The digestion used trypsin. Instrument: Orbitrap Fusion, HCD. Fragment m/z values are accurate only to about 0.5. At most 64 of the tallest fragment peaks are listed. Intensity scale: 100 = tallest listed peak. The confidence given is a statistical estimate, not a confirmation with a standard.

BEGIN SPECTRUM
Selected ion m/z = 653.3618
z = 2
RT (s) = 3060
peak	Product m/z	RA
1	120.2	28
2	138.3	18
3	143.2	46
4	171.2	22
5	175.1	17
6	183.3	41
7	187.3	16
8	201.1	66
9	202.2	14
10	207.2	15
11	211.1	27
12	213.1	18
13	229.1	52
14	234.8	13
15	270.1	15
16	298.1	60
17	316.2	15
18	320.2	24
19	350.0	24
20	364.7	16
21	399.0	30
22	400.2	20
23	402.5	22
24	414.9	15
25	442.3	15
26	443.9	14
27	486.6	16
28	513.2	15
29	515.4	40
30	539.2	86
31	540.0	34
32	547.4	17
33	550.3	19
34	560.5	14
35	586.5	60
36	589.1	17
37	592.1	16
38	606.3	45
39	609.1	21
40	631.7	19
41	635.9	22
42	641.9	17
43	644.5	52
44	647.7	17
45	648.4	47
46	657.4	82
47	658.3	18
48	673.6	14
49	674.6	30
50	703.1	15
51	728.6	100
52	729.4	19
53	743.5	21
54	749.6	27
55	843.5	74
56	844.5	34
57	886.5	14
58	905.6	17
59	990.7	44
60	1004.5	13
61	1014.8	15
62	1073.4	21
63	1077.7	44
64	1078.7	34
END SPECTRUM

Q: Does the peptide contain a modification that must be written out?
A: Nope.

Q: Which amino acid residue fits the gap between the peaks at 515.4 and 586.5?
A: The peaks are 71.1 apart, matching alanine (A) with residue mass 71.0.

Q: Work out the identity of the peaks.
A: y1 +R (175.1) | y3 +VK (402.5) | y4 +I (515.4) | y5 +A (586.5) | y6 +A (657.4) | y7 +A (728.6) | y8 +D (843.5) | y9 +F (990.7) | y10 +S (1077.7) | y10++ (539.2) | y11++ +V (589.1) | b2 +EV (229.1) | b3 +S (316.2) | b2-H2O (211.1) | b3-H2O (298.1) | b9-H2O (886.5) | a2 (201.1) | a5 (550.3) | precursor-H2O++ (644.5) | Imm-F (120.2) | y6 isotope (658.3) | y7 isotope (729.4) | y8 isotope (844.5) | y10 isotope (1078.7)

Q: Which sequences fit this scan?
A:
1) EVSFDAAAIVKR: almost certain, 99%